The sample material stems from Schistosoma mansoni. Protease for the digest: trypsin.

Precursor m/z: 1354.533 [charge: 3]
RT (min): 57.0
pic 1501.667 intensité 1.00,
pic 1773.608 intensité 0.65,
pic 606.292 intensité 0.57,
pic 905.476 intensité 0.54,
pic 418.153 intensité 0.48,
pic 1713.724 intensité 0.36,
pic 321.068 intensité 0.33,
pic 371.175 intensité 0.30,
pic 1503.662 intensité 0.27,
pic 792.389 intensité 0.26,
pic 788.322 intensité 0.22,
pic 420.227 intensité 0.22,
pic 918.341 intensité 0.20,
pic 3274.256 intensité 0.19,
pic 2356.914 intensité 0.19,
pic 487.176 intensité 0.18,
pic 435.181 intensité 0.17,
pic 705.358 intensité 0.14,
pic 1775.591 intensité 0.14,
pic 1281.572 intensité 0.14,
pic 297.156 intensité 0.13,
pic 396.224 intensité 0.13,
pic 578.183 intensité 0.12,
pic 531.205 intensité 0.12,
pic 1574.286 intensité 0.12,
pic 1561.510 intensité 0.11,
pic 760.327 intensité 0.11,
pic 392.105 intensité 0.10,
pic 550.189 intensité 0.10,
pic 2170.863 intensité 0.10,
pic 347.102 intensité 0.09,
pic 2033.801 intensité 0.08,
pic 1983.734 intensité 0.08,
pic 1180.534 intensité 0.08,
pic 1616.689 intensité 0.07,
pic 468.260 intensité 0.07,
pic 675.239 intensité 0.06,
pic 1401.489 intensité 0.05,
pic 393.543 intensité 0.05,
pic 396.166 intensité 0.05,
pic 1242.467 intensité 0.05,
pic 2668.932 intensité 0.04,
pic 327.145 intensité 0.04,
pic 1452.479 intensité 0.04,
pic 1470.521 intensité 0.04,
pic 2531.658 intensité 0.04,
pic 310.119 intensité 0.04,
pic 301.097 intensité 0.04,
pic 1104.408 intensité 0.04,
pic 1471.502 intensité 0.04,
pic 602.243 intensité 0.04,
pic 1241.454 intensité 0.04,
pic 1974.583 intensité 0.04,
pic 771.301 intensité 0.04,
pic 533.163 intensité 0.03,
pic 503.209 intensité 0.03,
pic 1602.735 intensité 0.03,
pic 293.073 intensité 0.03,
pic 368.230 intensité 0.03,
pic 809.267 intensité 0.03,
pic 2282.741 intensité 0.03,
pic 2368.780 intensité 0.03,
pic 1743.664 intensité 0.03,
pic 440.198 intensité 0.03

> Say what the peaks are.
  420.227 y3 +C[+57.0215]IK
  606.292 y5 +GE
  705.358 y6 +V
  792.389 y7 +S
  905.476 y8 +L
  1180.534 y10 +C[+57.0215]D
  1281.572 y11 +T
  1501.667 y13 +GY
  1616.689 y14 +N[+0.9840]
  1713.724 y15 +P
  2033.801 y17 +C[+57.0215]C[+57.0215]
  2170.863 y18 +H
  2356.914 y20 +GE
  3274.256 y28
  418.153 b3 +WAC[+57.0215]
  578.183 b4 +C[+57.0215]
  675.239 b5 +P
  788.322 b6 +I
  550.189 a4
  760.327 a6
  293.073 int. C[+57.0215]C[+57.0215]-CO
  297.156 int. PQA
  321.068 int. C[+57.0215]C[+57.0215]
  347.102 int. GEC[+57.0215]
  371.175 int. C[+57.0215]PI
  392.105 int. AC[+57.0215]C[+57.0215]
  396.224 int. PQAV
  531.205 int. C[+57.0215]C[+57.0215]PI

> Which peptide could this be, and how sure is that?
WAC[+57.0215]C[+57.0215]PIPQAVC[+57.0215]C[+57.0215]SDGEHC[+57.0215]C[+57.0215]PN[+0.9840]GYTC[+57.0215]DLSVGEC[+57.0215]IK
Posterior probability: 99%

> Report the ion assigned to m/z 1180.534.
Assignment for m/z 1180.534: y10, i.e. the last 10 residues (CDLSVGECIK), charge 1+.

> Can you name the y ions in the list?
y3, y5, y6, y7, y8, y10, y11, y13, y14, y15, y17, y18, y20 and y28.